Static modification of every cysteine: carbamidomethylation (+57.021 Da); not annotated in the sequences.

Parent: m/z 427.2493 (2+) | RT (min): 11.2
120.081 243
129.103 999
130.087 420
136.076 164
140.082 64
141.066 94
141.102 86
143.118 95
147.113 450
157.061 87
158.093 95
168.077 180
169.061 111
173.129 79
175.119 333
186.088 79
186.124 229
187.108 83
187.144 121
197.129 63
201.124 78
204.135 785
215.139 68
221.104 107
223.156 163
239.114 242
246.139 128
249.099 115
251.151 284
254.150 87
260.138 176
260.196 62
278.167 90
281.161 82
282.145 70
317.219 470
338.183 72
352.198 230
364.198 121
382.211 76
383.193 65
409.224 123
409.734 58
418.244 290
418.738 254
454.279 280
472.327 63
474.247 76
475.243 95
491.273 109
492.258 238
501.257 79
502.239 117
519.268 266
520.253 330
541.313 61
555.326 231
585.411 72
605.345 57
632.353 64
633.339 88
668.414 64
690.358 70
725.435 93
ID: QGLTHLGK
Estimated confidence: 0.99
Close rivals: n/a
Mods: none
Molecular formula: C37H64N12O11
Theoretical neutral mass: 852.4818 Da
Error: +2.7 ppm
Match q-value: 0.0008
Protein: 26S proteasome non-ATPase regulatory subunit 2 (PSMD2, Q13200)
Location: 766-773
Observed mass: 852.484 Da
Residues the ladder does not order: none
Fragment matches:
mz,ion
129.103,y1-H2O+
204.135,y2+
317.219,y3+
147.113,y1+
130.087,y1-NH3+
520.253,b5-NH3+
418.244,prec-H2O++
251.151,int(HL)
454.279,y4+
519.268,b5-H2O+
418.738,prec-NH3++
239.114,int(TH)
555.326,y5+
352.198,int(LTH)
186.124,y2-H2O+
168.077,b2-H2O+
260.138,b5-H2O++
223.156,int(HL-CO)
187.144,int(LT-CO)
169.061,b2-NH3+
221.104,int(TH-H2O)
158.093,a2+
725.435,y7+
278.167,y5++
633.339,b6-NH3+
187.108,y2-NH3+
281.161,b3-H2O+
186.088,b2+
382.211,b4-H2O+
282.145,b3-NH3+
690.358,b7-NH3+
215.139,int(LT)
383.193,b4-NH3+
632.353,b6-H2O+
668.414,y6+
197.129,int(LT-H2O)

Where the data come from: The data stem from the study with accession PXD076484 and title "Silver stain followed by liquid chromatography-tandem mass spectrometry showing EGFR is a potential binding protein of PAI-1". Taxon: Homo sapiens. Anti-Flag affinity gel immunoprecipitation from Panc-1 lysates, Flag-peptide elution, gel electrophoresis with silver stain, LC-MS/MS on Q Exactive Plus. Digestion of the proteins employed trypsin. Precursors were fragmented using HCD; instrument: Q Exactive Plus.